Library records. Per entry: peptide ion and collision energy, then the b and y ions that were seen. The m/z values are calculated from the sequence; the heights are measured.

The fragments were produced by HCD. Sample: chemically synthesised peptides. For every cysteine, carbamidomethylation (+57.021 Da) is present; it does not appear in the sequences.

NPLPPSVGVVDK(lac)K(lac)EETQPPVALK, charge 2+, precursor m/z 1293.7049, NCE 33
[147.113]=59 y1
[212.103]=308 b2
[260.197]=43 y2
[325.187]=381 b3
[331.234]=90 y3
[422.240]=65 b4
[527.355]=80 y5
[624.408]=999 y6
[1131.615]=616 y20++
[1511.832]=70 y12

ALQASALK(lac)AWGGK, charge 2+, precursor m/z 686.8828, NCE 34
[147.113]=217 y1
[185.128]=901 b2
[204.134]=165 y2
[261.156]=576 y3
[313.187]=621 b3
[384.224]=151 b4
[416.240]=76 y7++
[447.235]=824 y4
[471.256]=85 b5
[518.272]=903 y5
[542.293]=39 b6
[718.388]=575 y6
[831.472]=406 y7
[902.509]=369 y8
[989.541]=882 y9
[1060.579]=999 y10
[1188.637]=267 y11

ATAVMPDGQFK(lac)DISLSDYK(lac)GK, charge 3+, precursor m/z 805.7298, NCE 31
[147.113]=337 y1
[173.092]=111 b2
[204.134]=271 y2
[244.129]=538 b3
[343.198]=460 b4
[404.250]=183 y3
[474.238]=257 b5
[567.314]=283 y4
[599.304]=145 y10++
[609.795]=19 b11++
[667.308]=73 b12++
[682.341]=169 y5
[686.318]=31 b7
[699.362]=42 y11++
[743.339]=9 b8
[767.366]=47 b14++
[769.373]=999 y6
[836.925]=12 y13++
[865.436]=13 y14++
[867.424]=32 b16++
[871.398]=65 b9
[882.457]=295 y7
[969.489]=497 y8
[971.476]=121 y16++
[1036.996]=21 y17++
[1082.573]=141 y9
[1086.530]=46 y18++
[1197.600]=247 y10
[1218.582]=20 b11
[1333.609]=93 b12
[1397.716]=24 y11
[1544.784]=74 y12

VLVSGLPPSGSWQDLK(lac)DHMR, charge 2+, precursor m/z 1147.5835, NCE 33
[175.119]=128 y1
[213.160]=195 b2
[306.159]=34 y2
[312.228]=47 b3
[443.218]=419 y3
[456.282]=143 b5
[558.245]=60 y4
[569.366]=22 b6
[758.361]=60 y5
[766.352]=34 y12++
[814.878]=145 y13++
[863.404]=999 y14++
[871.445]=202 y6
[986.472]=81 y7
[1114.531]=51 y8
[1300.610]=46 y9
[1387.642]=33 y10
[1444.664]=52 y11
[1531.696]=68 y12
[1628.749]=143 y13
[1725.801]=530 y14

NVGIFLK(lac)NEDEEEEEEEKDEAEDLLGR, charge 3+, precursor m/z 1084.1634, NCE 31
[175.119]=196 y1
[214.119]=758 b2
[232.140]=145 y2
[271.140]=999 b3
[345.224]=37 y3
[384.224]=323 b4
[458.309]=153 y4
[509.246]=18 y9++
[531.293]=210 b5
[573.336]=217 y5
[637.815]=54 y11++
[666.328]=28 b11++
[702.336]=42 y12++
[702.378]=167 y6
[766.857]=22 y13++
[773.415]=121 y7
[795.370]=93 b13++
[831.379]=138 y14++
[844.493]=15 b7
[895.900]=33 y15++
[902.458]=41 y8
[960.421]=5 y16++
[1017.485]=156 y9
[1024.943]=71 y17++
[1053.455]=8 b17++
[1082.456]=191 y18++
[1145.580]=152 y10
[1146.977]=149 y19++
[1203.999]=454 y20++
[1274.622]=25 y11
[1304.057]=270 y21++
[1331.648]=10 b11
[1360.599]=211 y22++
[1403.665]=5 y12
[1434.133]=570 y23++
[1453.633]=13 b24++
[1490.675]=88 y24++
[1510.175]=47 b25++
[1519.186]=174 y25++
[1532.708]=69 y13
[1589.733]=10 b13
[1661.750]=10 y14
[1919.835]=17 y16